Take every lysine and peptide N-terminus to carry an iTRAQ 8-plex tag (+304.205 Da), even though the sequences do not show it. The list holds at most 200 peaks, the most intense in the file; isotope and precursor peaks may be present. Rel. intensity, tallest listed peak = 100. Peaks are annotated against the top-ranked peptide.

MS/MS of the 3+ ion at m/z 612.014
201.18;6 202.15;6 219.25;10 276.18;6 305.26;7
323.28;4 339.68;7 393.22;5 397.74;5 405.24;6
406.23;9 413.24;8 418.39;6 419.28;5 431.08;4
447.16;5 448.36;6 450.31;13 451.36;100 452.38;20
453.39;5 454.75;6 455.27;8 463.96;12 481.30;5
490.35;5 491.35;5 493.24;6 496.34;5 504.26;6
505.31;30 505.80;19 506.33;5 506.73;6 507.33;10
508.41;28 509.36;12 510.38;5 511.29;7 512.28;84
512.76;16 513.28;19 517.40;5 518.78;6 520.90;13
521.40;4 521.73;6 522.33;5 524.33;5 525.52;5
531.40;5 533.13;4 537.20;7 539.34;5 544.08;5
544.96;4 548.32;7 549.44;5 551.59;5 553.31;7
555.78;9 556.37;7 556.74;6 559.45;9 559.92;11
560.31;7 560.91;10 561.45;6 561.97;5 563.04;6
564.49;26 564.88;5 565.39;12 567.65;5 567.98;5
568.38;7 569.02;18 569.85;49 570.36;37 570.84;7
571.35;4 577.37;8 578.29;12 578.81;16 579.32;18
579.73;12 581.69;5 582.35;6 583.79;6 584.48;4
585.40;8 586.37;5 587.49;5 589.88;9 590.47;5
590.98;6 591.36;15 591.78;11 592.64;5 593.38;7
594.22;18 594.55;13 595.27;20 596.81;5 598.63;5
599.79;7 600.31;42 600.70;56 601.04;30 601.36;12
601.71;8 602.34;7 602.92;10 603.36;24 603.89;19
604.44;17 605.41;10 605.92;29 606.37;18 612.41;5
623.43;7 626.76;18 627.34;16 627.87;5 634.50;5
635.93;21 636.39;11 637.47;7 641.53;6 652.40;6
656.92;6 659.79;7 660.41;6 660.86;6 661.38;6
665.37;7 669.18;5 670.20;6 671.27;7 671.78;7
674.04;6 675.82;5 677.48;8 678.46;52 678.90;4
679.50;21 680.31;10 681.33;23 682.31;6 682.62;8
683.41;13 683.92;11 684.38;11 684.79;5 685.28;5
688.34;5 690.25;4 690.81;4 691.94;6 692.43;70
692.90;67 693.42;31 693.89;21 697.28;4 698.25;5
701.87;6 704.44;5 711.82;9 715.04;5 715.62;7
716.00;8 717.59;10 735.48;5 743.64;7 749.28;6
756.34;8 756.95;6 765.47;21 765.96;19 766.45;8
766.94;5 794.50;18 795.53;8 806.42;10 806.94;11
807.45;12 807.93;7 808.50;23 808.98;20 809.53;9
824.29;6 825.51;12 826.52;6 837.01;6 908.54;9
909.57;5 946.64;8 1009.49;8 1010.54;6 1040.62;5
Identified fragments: 451.36 is y1, 692.43 is b9²⁺, 678.46 is y3, 569.85 is b7-H2O²⁺, 505.31 is b6²⁺, 564.49 is y2, 681.33 is b3, 635.93 is b8²⁺, 452.38 is y1 M+1, 794.50 is b4, 606.37 is precursor-H2O³⁺, 578.81 is b7²⁺, 520.90 is y6²⁺, 463.96 is y5²⁺, 825.51 is y4, 908.54 is b5, 406.23 is b1, 795.53 is b4 M+1, 577.37 is y7²⁺, 1009.49 is b6, 553.31 is b2, 682.31 is b3 M+1, 826.52 is y4 M+1, 1010.54 is b6 M+1, 909.57 is b5 M+1, 1040.62 is y6
Candidate: TFQINTFNLK (prob. 0.99)
Mods: only the fixed ones
Bonds covered: 9 of 9
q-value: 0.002
From protein: Lysosome-associated membrane glycoprotein 2 (Lamp2, P17046)
Residues: 343-352
Organism: Rattus norvegicus
Residues whose order the peaks leave open: none

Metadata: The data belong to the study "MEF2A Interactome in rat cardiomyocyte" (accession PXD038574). Origin (species): Rattus norvegicus. Sample details: strain: Sprague Dawley; material: primary neonatal cardiomyocytes; treatment: anti-Flag immunoprecipitation; medium: DMEM/F12 with 10% fetal bovine serum; mixed conditions: 3 Flag-MEF2A transfected and 3 non-transfected control IPs. The digest was prepared with trypsin. Acquisition details: instrument Orbitrap Fusion, fragmentation CID. MS2 resolution: low (0.5 m/z tolerance).